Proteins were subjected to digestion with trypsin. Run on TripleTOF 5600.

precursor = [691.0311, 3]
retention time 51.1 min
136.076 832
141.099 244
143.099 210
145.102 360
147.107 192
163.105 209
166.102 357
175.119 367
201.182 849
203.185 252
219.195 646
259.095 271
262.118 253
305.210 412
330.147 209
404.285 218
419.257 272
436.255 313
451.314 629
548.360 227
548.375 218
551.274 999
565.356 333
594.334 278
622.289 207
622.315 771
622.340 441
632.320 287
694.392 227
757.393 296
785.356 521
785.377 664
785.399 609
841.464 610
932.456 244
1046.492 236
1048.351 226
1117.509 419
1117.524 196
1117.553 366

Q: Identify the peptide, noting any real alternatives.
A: [iTRAQ8plex]-MDAYFNAIFENK[iTRAQ8plex]
Confidence: 0.99

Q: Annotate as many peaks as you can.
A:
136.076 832 [imm. Y]
141.099 244 [unassigned]
143.099 210 [unassigned]
145.102 360 [unassigned]
147.107 192 [unassigned]
163.105 209 [unassigned]
166.102 357 [unassigned]
175.119 367 [unassigned]
201.182 849 [unassigned]
203.185 252 [unassigned]
219.195 646 [unassigned]
259.095 271 [unassigned]
262.118 253 [unassigned]
305.210 412 [tag ion]
330.147 209 [unassigned]
404.285 218 [unassigned]
419.257 272 [unassigned]
436.255 313 [b(1)]
451.314 629 [y(1)]
548.360 227 [unassigned]
548.375 218 [unassigned]
551.274 999 [b(2)]
565.356 333 [y(2)]
594.334 278 [unassigned]
622.289 207 [unassigned]
622.315 771 [b(3)]
622.340 441 [unassigned]
632.320 287 [unassigned]
694.392 227 [y(3)]
757.393 296 [unassigned]
785.356 521 [unassigned]
785.377 664 [b(4)]
785.399 609 [unassigned]
841.464 610 [y(4)]
932.456 244 [b(5)]
1046.492 236 [b(6)]
1048.351 226 [unassigned]
1117.509 419 [unassigned]
1117.524 196 [b(7)]
1117.553 366 [unassigned]

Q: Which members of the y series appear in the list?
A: y1, y2, y3 and y4.

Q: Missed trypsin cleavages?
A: No.

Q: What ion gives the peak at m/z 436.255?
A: m/z 436.255 is assigned as b(1), that is, the first residue (M), charge 1+.